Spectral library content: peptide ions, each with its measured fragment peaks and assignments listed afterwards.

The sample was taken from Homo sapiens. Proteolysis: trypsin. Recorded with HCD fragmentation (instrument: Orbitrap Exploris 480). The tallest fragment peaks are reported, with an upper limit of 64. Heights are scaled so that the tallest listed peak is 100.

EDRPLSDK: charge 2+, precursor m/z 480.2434
129.10 40 y1-H2O
130.09 30 y1-NH3
136.08 11
147.11 43 y1
155.08 13
158.44 5
171.70 4
181.40 4
185.16 13
226.12 9
227.29 100
227.30 18
227.31 5
244.13 5 y2-H2O
245.11 6 y2-NH3
262.14 18 y2
296.11 4
349.17 9 y3
358.21 29 y6 2+
401.18 12 b3
402.20 6
415.72 12 y7 2+
462.23 5
469.14 4
471.24 47 prec-H2O 2+
559.31 9 y5
611.31 14 b5
632.35 5
640.35 11
680.34 5 b6-H2O
698.35 14 b6
709.51 4
747.36 17
785.46 4
795.36 13 b7-H2O
813.37 44 b7
831.38 12
891.37 4
912.61 4
929.57 5
933.34 4
940.93 5
962.76 4
1159.65 4
Assignment confidence: very high

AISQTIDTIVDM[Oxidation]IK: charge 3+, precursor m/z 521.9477
120.08 30
123.12 7
124.11 7
136.08 7
147.11 14 y1
149.04 11
157.13 55 a2
167.06 6
168.05 7
175.12 9
185.13 28 b2
185.17 8
187.14 13
199.18 25
200.16 20
201.12 8
202.11 9
213.16 7
215.14 58
216.10 25
219.15 7
227.18 13
227.29 45
227.30 76
229.12 11
243.13 34
263.07 11
282.05 6
284.19 8
294.18 18
299.06 10
299.13 8 int SQT-H2O
300.06 15
301.06 15
302.06 8
317.14 10 int SQT
330.17 7 int TID
356.22 20
362.14 10 int VDM[Oxidation]
418.03 19
458.26 12 y4-CH4SO
474.27 29
501.27 14 b5
557.33 23 y5-CH4SO
573.34 14
596.34 7 b6-H2O
621.33 100 y5
670.42 8 y6-CH4SO
686.42 41
716.31 6
729.38 9 b7
734.41 16 y6
771.46 7 y7-CH4SO
799.50 41
812.41 10 b8-H2O
816.48 14
829.39 6
829.49 10
830.43 12 b8
835.46 7 y7
843.45 12
886.49 11 y8-CH4SO
932.47 8 y8-H2O
950.49 17 y8
Assignment confidence: very high